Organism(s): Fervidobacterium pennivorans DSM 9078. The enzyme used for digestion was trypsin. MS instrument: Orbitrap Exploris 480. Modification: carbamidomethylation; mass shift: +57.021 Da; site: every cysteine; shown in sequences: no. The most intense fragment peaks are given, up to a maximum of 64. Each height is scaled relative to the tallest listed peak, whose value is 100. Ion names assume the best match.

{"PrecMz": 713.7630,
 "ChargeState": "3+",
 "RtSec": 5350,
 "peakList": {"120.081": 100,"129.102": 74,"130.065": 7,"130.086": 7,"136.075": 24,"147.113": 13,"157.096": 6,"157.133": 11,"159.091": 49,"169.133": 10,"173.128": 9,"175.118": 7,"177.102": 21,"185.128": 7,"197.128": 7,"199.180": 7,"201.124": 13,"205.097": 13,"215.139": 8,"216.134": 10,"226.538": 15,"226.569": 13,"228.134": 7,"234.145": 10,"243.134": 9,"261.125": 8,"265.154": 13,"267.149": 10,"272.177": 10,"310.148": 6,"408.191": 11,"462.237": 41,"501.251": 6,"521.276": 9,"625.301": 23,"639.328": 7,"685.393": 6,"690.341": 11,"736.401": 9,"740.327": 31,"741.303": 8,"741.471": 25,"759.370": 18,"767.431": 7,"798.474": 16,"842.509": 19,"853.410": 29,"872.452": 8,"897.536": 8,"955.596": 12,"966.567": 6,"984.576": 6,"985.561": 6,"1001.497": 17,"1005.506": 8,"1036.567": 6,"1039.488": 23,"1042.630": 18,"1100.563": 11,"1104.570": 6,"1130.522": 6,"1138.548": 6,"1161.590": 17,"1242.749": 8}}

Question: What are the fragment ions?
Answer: 129.102: a2 | 741.471: y6 | 842.509: y7 | 1042.630: y9 | 798.474: b8 | 147.113: y1 | 955.596: y8 | 1242.749: y11 | 897.536: b9 | 130.086: y1-NH3 | 685.393: b7 | 966.567: b10-H2O | 984.576: b10 | 157.096: b2

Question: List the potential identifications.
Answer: VGDKIATLVSLSLTPLRIDK
Confidence in the match: 99%
Probable co-eluting peptide: SM[+15.9949]KPGEILEVWIDYPMSK, 3+, precursor 713.69. Ions: 234.145: y2 | 462.237: y4 | 625.301: y5 | 740.327: y6 | 759.370: b7 | 853.410: y7 | 872.452: b8 | 1001.497: b9 | 1039.488: y8 | 1100.563: b10